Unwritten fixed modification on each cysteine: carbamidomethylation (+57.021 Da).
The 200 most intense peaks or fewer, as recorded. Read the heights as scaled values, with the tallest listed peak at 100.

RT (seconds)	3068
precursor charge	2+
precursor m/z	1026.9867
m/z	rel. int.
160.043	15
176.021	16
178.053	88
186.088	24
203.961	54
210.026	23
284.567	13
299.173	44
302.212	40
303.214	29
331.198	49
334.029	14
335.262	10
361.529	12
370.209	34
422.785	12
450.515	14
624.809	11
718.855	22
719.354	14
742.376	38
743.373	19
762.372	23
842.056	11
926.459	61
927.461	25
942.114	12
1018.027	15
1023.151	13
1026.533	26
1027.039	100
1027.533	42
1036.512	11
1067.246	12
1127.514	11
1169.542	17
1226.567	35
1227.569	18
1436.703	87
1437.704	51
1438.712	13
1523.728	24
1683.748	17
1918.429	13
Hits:
1. ANLACSPLGGGEPSPGAGEPSK | highly likely, 90%
Modifications: only the fixed ones; Share of listed intensity explained: 49%; Bond coverage: 10 of 21; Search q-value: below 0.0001; Protein match: Proline-rich protein 12 (PRR12, Q9ULL5); Protein positions: 327-348; Taxon: Homo sapiens; Order taken from the database: A1-N2, P7-L8, G10-E12, P13-S14, P15-E19, P20-K22
What each peak is: 186.088: b2 | 299.173: b3 | 331.198: y3 | 370.209: b4 | 718.855: y16^2 | 719.354: y16^2 13C | 742.376: y8 | 743.373: y8 13C | 762.372: y17^2 | 926.459: y10 | 927.461: y10 13C | 1127.514: b12 | 1169.542: y13 | 1226.567: y14 | 1227.569: y14 13C | 1436.703: y16 | 1437.704: y16 13C | 1438.712: y16 13C2 | 1523.728: y17

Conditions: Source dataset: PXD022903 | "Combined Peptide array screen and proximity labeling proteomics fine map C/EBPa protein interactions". Sample organism: Homo sapiens. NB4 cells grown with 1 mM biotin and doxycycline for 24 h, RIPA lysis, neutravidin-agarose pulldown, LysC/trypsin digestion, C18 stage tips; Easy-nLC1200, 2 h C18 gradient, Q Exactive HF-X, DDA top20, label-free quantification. Digested with trypsin. The spectra were recorded with HCD fragmentation.